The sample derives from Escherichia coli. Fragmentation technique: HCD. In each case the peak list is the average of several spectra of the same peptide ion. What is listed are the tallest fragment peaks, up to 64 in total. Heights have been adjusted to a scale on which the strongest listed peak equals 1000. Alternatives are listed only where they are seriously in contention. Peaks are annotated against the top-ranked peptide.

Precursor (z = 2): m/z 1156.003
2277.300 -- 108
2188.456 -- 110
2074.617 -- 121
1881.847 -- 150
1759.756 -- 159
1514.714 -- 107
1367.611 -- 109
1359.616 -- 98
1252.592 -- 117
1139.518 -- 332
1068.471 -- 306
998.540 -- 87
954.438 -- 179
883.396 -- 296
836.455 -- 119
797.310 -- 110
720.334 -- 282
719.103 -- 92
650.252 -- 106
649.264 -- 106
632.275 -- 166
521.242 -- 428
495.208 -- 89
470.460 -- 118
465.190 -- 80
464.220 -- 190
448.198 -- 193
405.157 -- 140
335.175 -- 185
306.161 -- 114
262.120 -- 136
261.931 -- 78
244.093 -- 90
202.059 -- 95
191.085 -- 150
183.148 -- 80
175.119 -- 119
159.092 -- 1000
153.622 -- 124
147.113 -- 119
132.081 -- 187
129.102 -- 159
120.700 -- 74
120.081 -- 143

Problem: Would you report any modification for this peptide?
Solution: None to report.

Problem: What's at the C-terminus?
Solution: Lysine [K].

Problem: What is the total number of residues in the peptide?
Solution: The peptide has 20 residues.

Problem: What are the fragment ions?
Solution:
* 147.11 = y1
* 335.18 = y3
* 464.22 = y4
* 521.24 = y5
* 720.33 = y7
* 883.40 = y8
* 954.44 = y9
* 1068.47 = y10
* 1139.52 = y11
* 1252.59 = y12
* 1367.61 = y13
* 1514.71 = y14
* 1759.76 = y16
* 405.16 = b3
* 797.31 = b6
* 129.10 = y1-H2O
* 632.28 = y6-NH3
* 191.09 = a2
* 244.09 = GEG internal
* 262.12 = FN internal
* 448.20 = WFN internal
* 465.19 = MWF internal
* 120.08 = F immonium
* 159.09 = W immonium

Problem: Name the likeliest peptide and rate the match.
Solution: SMWFNMFDLANAYAQGEGMK (99%)